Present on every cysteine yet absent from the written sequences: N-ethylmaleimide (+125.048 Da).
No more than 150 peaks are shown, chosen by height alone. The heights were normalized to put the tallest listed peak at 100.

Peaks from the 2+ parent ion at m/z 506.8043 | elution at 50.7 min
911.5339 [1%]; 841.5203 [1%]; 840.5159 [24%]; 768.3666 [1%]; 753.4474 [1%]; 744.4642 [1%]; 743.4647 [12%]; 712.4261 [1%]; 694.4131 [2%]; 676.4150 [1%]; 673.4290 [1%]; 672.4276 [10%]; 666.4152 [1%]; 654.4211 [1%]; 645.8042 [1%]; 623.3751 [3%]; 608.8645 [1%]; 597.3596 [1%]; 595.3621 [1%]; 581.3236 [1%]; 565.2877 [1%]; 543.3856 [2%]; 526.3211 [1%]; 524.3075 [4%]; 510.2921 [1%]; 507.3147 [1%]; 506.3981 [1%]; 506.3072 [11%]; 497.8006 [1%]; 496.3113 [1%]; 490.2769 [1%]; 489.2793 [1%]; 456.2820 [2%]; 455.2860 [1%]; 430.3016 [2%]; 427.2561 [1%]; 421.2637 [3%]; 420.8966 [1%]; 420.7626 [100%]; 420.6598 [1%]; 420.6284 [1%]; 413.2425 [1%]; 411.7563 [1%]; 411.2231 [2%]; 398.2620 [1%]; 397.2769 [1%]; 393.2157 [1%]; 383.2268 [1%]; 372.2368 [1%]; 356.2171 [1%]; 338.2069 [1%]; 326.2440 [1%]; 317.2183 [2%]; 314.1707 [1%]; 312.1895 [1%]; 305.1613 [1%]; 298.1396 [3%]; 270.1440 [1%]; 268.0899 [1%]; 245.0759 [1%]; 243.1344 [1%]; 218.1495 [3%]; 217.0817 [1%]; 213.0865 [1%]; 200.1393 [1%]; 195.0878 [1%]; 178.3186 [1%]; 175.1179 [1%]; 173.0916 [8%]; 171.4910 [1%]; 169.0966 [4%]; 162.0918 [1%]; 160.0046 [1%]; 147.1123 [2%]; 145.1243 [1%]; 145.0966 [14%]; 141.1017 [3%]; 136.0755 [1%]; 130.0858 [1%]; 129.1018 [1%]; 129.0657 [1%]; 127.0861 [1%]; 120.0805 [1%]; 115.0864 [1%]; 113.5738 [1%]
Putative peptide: TAPAELLVAK - 99%
Mods: none
Precursor error: -2.4 ppm
Stretches of unproven order: none
Matched peaks: y1-H2O = 129.10 | y1-NH3 = 130.09 | internal AP-CO = 141.10 | a2 = 145.10 | y1 = 147.11 | internal AP = 169.10 | b2 = 173.09 | y2-H2O = 200.14 | y2 = 218.15 | internal EL = 243.13 | b3 = 270.14 | internal PAE = 298.14 | internal AEL = 314.17 | y3 = 317.22 | internal LLV = 326.24 | internal ELL-H2O = 338.21 | internal ELL = 356.22 | y7^2 = 372.24 | internal LLVA = 397.28 | internal PAEL = 411.22 | y8-H2O^2 = 411.76 | y8^2 = 420.76 | y8^2 isotope = 421.26 | internal AELL = 427.26 | y4 = 430.30 | internal ELLV = 455.29 | y9^2 = 456.28 | precursor-H2O^2 = 497.80 | internal PAELL = 524.31 | y5 = 543.39 | internal PAELLV = 623.38 | y6-H2O = 654.42 | y6 = 672.43 | y6 isotope = 673.43 | y7 = 743.46 | y7 isotope = 744.46 | y8 = 840.52 | y8 isotope = 841.52

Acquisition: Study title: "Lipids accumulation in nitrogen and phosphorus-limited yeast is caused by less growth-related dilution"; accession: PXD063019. Organisms in this study: Yarrowia lipolytica and Rhodotorula toruloides. Recorded for this sample: strain: IFO0880; material: cells; method: label-free data-dependent acquisition, Orbitrap Fusion Lumos. Digestion was done with trypsin. How were the ions fragmented? By HCD.